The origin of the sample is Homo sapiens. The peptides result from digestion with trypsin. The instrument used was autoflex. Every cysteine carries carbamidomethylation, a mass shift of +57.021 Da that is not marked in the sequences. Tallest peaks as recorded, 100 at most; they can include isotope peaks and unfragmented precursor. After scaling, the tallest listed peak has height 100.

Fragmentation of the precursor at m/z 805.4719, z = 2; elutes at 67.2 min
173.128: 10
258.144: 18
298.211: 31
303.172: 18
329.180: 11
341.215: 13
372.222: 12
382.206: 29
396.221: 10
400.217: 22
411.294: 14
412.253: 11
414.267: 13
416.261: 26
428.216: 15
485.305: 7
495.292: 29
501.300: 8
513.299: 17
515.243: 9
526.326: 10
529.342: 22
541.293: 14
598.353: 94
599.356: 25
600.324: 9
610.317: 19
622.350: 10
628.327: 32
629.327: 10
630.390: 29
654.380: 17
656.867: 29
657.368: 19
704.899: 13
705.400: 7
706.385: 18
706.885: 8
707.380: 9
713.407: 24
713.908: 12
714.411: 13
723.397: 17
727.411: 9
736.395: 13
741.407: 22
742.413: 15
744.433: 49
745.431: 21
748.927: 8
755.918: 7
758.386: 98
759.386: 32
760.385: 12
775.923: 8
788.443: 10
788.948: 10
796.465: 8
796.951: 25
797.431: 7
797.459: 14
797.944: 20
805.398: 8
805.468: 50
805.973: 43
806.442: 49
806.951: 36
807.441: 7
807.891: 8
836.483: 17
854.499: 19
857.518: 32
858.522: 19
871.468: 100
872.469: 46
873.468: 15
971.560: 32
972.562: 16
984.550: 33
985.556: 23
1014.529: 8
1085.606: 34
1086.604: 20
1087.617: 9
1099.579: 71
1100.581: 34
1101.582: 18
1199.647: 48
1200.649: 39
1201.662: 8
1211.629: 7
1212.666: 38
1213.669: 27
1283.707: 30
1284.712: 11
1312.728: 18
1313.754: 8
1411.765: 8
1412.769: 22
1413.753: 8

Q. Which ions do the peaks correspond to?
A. 298.21 (b3+), 303.17 (y2+), 329.18 (int(LNT)), 341.22 (int(ILN)), 411.29 (b4+), 412.25 (int(AILN)), 416.26 (y3+), 529.34 (y4+), 600.32 (y10++), 622.35 (b6-NH3+), 630.39 (y5+), 656.87 (y11++), 657.37 (y11++ 13C), 704.90 (y12-NH3++), 705.40 (y12-NH3++ 13C), 713.41 (y12++), 713.91 (y12++ 13C), 714.41 (y12++ 13C2), 727.41 (y6-NH3+), 736.40 (b7-NH3+), 744.43 (y6+), 745.43 (y6+ 13C), 748.93 (y13++), 796.47 (precursor-H2O++), 796.95 (precursor-NH3++), 797.46 (precursor-NH3++ 13C), 805.47 (precursor++), 805.97 (precursor++ 13C), 857.52 (y7+), 858.52 (y7+ 13C), 971.56 (y8+), 972.56 (y8+ 13C), 1085.61 (y9+), 1086.60 (y9+ 13C), 1087.62 (y9+ 13C2), 1199.65 (y10+), 1200.65 (y10+ 13C), 1201.66 (y10+ 13C2), 1312.73 (y11+)

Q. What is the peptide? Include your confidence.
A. IAILNNNLNTLIQR - 99%

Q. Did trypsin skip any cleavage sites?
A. None.

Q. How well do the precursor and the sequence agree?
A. Calculation gives m/z 805.4728, hence an error of -1.2 ppm.